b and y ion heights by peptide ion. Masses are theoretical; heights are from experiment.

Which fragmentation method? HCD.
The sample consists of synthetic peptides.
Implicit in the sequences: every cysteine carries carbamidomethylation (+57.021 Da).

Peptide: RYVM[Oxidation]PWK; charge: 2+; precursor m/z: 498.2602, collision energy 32
147.113	40	y1+
283.641	48	b4++
320.172	3	b2+
333.192	12	y2+
419.240	31	b3+
425.207	5	b6++
430.245	26	y3+
566.276	100	b4+
577.280	2	y4+
663.328	3	b5+
676.349	2	y5+
839.412	1	y6+
849.408	16	b6+

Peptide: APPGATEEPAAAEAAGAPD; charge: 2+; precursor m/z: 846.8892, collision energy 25
169.097	1	b2+
231.098	100	y2+
302.135	3	y3+
359.156	1	y4+
394.208	2	b5+
430.193	2	y5+
624.299	2	b7+
753.341	8	b8+
850.394	2	b9+
921.431	6	b10+
992.468	10	b11+
1063.505	6	b12+
1192.548	5	b13+
1263.585	3	b14+
1334.622	3	b15+
1391.644	3	b16+
1462.681	22	b17+

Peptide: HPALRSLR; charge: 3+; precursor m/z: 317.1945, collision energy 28
175.119	7	y1+
235.119	2	b2+
322.714	1	y5++
358.232	7	y6++
375.235	3	y3+
406.759	100	y7++

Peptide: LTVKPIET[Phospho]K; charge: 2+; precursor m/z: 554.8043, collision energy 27
147.113	93	y1+
215.139	49	b2+
314.207	18	b3+
442.302	19	b4+
447.738	13	y7++
498.262	14	y8++
652.439	18	b6+
667.306	79	y5+
781.482	100	b7+
795.401	26	y6+
894.470	37	y7+
995.517	14	y8+

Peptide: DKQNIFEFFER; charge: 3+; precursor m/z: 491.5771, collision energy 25
175.119	9	y1+
226.119	7	y3++
243.619	2	b4++
244.129	3	b2+
299.653	14	y4++
300.161	9	b5++
304.162	14	y2+
372.188	3	b3+
373.695	4	b6++
437.708	7	y6++
438.217	7	b7++
451.230	46	y3+
486.231	45	b4+
598.298	97	y4+
599.315	85	b5+
727.341	100	y5+
746.383	11	b6+
874.409	47	y6+
875.426	31	b7+
1022.494	2	b8+